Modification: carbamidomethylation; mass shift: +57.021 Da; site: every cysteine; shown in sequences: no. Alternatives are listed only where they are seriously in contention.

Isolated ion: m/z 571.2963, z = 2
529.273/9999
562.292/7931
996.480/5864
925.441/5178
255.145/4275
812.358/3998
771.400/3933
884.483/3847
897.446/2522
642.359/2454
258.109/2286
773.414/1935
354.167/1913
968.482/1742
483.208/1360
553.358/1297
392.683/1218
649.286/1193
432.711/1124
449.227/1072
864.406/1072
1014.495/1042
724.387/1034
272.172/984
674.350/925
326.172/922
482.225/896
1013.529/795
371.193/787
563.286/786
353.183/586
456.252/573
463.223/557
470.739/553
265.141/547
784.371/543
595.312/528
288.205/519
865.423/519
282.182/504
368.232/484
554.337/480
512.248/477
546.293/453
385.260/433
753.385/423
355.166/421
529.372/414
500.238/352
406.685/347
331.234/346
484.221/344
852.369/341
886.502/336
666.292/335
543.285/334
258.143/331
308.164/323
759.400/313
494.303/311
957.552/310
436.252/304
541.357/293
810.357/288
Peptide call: QEIEIPQER (prob. 99%)
Intensity explained: 44%
Backbone bonds with an ion: 5 of 8
Organism: Myxococcus xanthus
Fragment matches: {"529.273": "y4", "265.141": "y4++", "642.359": "y5", "771.400": "y6", "884.483": "y7", "1013.529": "y8", "258.109": "b2", "371.193": "b3", "500.238": "b4", "512.248": "y4-NH3", "753.385": "y6-H2O", "353.183": "b3-H2O", "354.167": "b3-NH3", "482.225": "b4-H2O", "483.208": "b4-NH3", "595.312": "b5-H2O", "562.292": "precursor-H2O++"}

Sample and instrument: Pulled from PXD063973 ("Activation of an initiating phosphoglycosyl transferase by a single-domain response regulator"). Material from Myxococcus xanthus DK 1622 was analysed. Sample conditions: strain: DK1622 background; material: cells. Digested with trypsin. Tandem mass spectra were obtained on Orbitrap Exploris 480 by means of HCD fragmentation.